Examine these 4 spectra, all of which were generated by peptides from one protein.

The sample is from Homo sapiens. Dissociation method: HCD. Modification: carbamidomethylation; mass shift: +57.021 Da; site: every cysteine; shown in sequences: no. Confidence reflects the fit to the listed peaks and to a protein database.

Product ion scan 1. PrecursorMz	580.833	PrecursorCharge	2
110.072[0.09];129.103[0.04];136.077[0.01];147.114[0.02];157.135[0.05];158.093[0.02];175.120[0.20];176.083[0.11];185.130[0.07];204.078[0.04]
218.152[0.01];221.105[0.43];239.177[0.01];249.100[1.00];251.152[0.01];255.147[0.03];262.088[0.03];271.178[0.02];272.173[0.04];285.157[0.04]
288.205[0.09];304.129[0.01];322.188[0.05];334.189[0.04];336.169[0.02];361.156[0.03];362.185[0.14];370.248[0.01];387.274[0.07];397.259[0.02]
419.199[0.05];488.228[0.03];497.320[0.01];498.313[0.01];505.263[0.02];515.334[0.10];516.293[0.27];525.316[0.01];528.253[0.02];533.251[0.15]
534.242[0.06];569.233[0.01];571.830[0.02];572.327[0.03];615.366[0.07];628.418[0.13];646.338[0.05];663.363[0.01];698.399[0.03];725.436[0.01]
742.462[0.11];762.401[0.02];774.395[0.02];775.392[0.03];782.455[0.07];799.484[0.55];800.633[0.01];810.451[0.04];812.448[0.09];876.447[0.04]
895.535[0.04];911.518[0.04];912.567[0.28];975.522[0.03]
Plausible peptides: {"(-17.03)-QHLGNLQVLR": 0.99}
Fragment annotation: 110.072 is immonium H | 158.093 is y1-NH3 | 175.120 is y1 | 221.105 is a2 | 249.100 is b2 | 251.152 is internal-HL | 271.178 is y2-NH3 | 285.157 is internal-LGN | 288.205 is y2 | 334.189 is a3 | 362.185 is b3 | 370.248 is y3-NH3 | 387.274 is y3 | 497.320 is y4-H2O | 515.334 is y4 | 525.316 is y9++ | 533.251 is b5 | 571.830 is precursor-H2O++ | 628.418 is y5 | 646.338 is b6 | 725.436 is y6-NH3 | 742.462 is y6 | 774.395 is b7 | 782.455 is y7-NH3 | 799.484 is y7 | 895.535 is y8-NH3 | 912.567 is y8

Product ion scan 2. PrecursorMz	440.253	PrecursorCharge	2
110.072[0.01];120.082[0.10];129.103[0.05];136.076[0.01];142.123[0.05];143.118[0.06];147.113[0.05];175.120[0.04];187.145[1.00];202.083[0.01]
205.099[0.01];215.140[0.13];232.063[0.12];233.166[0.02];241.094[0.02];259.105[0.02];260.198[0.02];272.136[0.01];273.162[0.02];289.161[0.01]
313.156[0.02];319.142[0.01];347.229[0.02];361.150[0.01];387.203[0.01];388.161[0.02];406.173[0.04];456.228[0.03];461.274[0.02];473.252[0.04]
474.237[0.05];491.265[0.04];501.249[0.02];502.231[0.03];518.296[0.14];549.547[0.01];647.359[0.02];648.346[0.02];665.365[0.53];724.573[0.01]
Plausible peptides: {"TLFGNSLK": 0.99}
Fragment annotation: 120.082 is immonium F | 129.103 is y1-H2O | 147.113 is y1 | 187.145 is a2 | 202.083 is internal-NS | 205.099 is internal-FG | 215.140 is b2 | 241.094 is internal-GNS-H2O | 259.105 is internal-GNS | 260.198 is y2 | 319.142 is internal-FGN | 347.229 is y3 | 406.173 is internal-FGNS | 461.274 is y4 | 518.296 is y5 | 647.359 is y6-H2O | 665.365 is y6

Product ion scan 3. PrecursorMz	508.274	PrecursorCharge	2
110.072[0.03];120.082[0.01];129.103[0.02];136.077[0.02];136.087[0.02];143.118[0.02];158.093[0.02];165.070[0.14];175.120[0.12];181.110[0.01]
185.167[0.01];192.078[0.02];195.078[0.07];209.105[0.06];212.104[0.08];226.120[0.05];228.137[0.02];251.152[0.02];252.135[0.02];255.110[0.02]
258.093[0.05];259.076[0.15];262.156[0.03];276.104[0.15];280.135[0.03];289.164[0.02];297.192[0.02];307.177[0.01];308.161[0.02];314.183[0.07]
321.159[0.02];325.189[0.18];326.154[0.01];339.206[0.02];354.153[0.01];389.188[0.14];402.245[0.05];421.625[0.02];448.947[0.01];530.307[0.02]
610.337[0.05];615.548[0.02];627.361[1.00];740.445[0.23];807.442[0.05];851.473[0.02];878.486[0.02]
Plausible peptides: {"M(+15.99)QLPQLNR": 0.99}
Fragment annotation: 158.093 is y1-NH3 | 175.120 is y1 | 212.104 is b2-CH4SO | 226.120 is internal-PQ | 228.137 is internal-LN | 258.093 is b2-H2O | 259.076 is b2-NH3 | 276.104 is b2 | 289.164 is y2 | 314.183 is y5++ | 325.189 is b3-CH4SO | 339.206 is internal-QLP | 389.188 is b3 | 402.245 is y3 | 530.307 is y4 | 610.337 is y5-NH3 | 627.361 is y5 | 740.445 is y6 | 851.473 is y7-NH3

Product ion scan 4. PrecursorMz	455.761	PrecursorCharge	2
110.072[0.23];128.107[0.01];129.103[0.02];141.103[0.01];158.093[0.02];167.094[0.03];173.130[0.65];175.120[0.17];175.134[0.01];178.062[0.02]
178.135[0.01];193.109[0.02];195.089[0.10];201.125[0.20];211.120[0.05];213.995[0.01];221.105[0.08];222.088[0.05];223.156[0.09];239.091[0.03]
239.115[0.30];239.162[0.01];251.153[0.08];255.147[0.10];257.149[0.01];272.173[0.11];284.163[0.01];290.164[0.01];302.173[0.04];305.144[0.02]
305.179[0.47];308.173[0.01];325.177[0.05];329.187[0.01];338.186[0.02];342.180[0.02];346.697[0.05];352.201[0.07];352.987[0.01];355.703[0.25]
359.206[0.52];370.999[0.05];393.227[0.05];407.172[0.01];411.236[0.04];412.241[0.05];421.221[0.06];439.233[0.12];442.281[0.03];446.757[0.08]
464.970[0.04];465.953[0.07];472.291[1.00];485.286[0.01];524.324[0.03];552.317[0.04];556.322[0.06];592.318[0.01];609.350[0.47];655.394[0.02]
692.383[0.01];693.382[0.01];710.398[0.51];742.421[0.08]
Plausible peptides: {"SLTHISPR": 0.99}
Fragment annotation: 110.072 is immonium H | 158.093 is y1-NH3 | 173.130 is a2 | 175.120 is y1 | 201.125 is b2 | 211.120 is internal-TH-CO | 221.105 is internal-TH-H2O | 223.156 is internal-HI-CO | 239.115 is internal-TH | 251.153 is internal-HI | 255.147 is y2-NH3 | 272.173 is y2 | 284.163 is b3-H2O | 302.173 is b3 | 305.179 is y5++ | 338.186 is internal-HIS | 342.180 is y3-NH3 | 346.697 is y6-H2O++ | 352.201 is internal-LTH | 355.703 is y6++ | 359.206 is y3 | 411.236 is a4 | 412.241 is y7++ | 421.221 is b4-H2O | 439.233 is b4 | 446.757 is precursor-H2O++ | 472.291 is y4 | 524.324 is a5 | 552.317 is b5 | 592.318 is y5-NH3 | 609.350 is y5 | 692.383 is y6-H2O | 710.398 is y6

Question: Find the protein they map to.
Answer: Leucine-rich repeat-containing protein 15 (LRRC15, Q8TF66).

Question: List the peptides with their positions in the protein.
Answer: SLTHISPR (184-191), QHLGNLQVLR (194-203), MQLPQLNR (266-273), TLFGNSLK (275-282).

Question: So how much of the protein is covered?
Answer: Covered residues: 34/581 (6%).